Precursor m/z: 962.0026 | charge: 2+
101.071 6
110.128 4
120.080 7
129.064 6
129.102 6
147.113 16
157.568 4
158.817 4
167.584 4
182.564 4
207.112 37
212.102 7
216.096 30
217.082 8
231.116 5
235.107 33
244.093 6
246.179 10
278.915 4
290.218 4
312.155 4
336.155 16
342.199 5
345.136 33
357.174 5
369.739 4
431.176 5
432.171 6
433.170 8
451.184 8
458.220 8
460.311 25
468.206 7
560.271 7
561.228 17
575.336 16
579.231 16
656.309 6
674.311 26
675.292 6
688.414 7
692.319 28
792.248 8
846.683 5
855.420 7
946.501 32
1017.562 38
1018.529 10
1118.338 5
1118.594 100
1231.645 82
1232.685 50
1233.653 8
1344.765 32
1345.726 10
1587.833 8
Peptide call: SFTDQLLTAEEIDTLVK
Confidence: near certain
Precursor mass error: +1.1 ppm
Matched intensity: 65%
Backbone bonds with an ion: 13 of 16
Protein: FMN reductase (NADPH) (nfrA1, P39605)
Protein positions: 16-32
Organism: Bacillus subtilis
Observed mass: 1921.991 Da
Residues whose order the peaks leave open: S1-F2, T14-L15
Annotated peaks:
101.071 6 imm Q
110.128 4 unassigned
120.080 7 imm F
129.064 6 unassigned
129.102 6 y1-18
147.113 16 y1
157.568 4 unassigned
158.817 4 unassigned
167.584 4 unassigned
182.564 4 unassigned
207.112 37 a2
212.102 7 unassigned
216.096 30 int. DQ-28
217.082 8 int. TD
231.116 5 unassigned
235.107 33 b2
244.093 6 int. DQ
246.179 10 y2
278.915 4 unassigned
290.218 4 unassigned
312.155 4 unassigned
336.155 16 b3
342.199 5 unassigned
345.136 33 unassigned
357.174 5 int. DQL
369.739 4 unassigned
431.176 5 int. TAEE
432.171 6 unassigned
433.170 8 b4-18
451.184 8 b4
458.220 8 int. TDQL
460.311 25 y4
468.206 7 unassigned
560.271 7 unassigned
561.228 17 b5-18
575.336 16 y5
579.231 16 b5
656.309 6 unassigned
674.311 26 b6-18
675.292 6 b6-17
688.414 7 y6
692.319 28 b6
792.248 8 unassigned
846.683 5 unassigned
855.420 7 unassigned
946.501 32 y8
1017.562 38 y9
1018.529 10 unassigned
1118.338 5 unassigned
1118.594 100 y10
1231.645 82 unassigned
1232.685 50 unassigned
1233.653 8 unassigned
1344.765 32 y12
1345.726 10 unassigned
1587.833 8 y14

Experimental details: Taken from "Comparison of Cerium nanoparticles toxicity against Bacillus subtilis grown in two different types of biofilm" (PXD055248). The sample is from Bacillus subtilis. Experimental condition: strain: NCIB3610. The proteins underwent trypsin digestion. The mass spectrometer used for acquisition was Q Exactive.